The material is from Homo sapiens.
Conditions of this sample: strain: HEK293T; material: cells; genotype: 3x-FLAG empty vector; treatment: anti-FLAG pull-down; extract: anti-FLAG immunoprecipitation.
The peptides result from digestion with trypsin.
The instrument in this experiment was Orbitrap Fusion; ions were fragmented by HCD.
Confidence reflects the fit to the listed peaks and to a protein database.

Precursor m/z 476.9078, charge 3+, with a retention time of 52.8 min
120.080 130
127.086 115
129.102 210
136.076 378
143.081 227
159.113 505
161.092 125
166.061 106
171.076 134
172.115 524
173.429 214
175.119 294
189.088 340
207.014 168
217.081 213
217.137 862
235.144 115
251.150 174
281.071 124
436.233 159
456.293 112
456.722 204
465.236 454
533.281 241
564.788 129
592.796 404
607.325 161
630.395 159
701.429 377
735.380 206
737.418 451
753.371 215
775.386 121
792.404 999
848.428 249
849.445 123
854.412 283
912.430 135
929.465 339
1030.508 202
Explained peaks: y1+ 175.119, a2+ 217.137, y8-NH3++ 456.722, y8++ 465.236, y11++ 592.796, y5+ 607.325, y6+ 735.380, y7-NH3+ 775.386, y7+ 792.404, y8-NH3+ 912.430, y8+ 929.465, y9+ 1030.508
Rank 1: MIGPTHGQMTVTR - 0.99
Elemental formula: C59H101N19O18S2
Precursor mass error: +0.2 ppm
Explained intensity: 41%
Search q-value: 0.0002
Protein's organism: Homo sapiens
Measured neutral mass: 1427.702 Da
Residues the ladder does not order: M1-I2, G3-P4, M9-T12